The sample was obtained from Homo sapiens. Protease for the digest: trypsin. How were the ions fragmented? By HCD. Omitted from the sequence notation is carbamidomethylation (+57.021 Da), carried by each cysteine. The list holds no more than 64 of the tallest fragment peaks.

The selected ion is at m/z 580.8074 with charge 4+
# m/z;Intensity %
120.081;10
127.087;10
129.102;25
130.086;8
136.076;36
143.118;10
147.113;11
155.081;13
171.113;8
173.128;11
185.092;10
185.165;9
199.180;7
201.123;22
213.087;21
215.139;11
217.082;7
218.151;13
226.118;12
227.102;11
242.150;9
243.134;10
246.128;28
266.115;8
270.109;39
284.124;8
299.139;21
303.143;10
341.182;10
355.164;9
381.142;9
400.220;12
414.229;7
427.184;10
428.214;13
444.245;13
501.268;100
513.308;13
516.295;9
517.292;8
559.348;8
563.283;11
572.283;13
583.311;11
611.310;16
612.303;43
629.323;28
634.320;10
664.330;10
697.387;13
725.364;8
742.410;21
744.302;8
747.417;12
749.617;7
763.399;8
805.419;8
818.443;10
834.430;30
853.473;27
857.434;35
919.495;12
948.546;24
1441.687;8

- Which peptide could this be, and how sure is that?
  IKGDVPSVGLEGPDVDLQGPEAK
Match probability: 0.99

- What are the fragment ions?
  [(127.087, "int GP-CO"), (129.102, "y(1)-H2O"), (130.086, "y(1)-NH3"), (143.118, "int GL-CO"), (147.113, "y(1)"), (155.081, "int GP"), (171.113, "int GL"), (185.092, "int PS"), (201.123, "y(2)-NH3"), (213.087, "int PD"), (215.139, "int LE-CO"), (218.151, "y(2)"), (227.102, "int PE"), (242.150, "int LQ"), (243.134, "int LE"), (266.115, "int EGP-H2O"), (270.109, "int GPD"), (284.124, "int EGP"), (341.182, "int PSVG"), (355.164, "int GPEA"), (400.220, "int KGDV"), (414.229, "b(4)"), (427.184, "int PDVD"), (444.245, "y(4)"), (501.268, "y(5)"), (513.308, "b(5)"), (583.311, "int PSVGLE"), (611.310, "y(6)-H2O"), (612.303, "y(6)-NH3"), (629.323, "y(6)"), (697.387, "b(7)"), (725.364, "y(14)-H2O++"), (742.410, "y(7)"), (853.473, "b(9)"), (857.434, "y(8)"), (948.546, "b(10)-H2O")]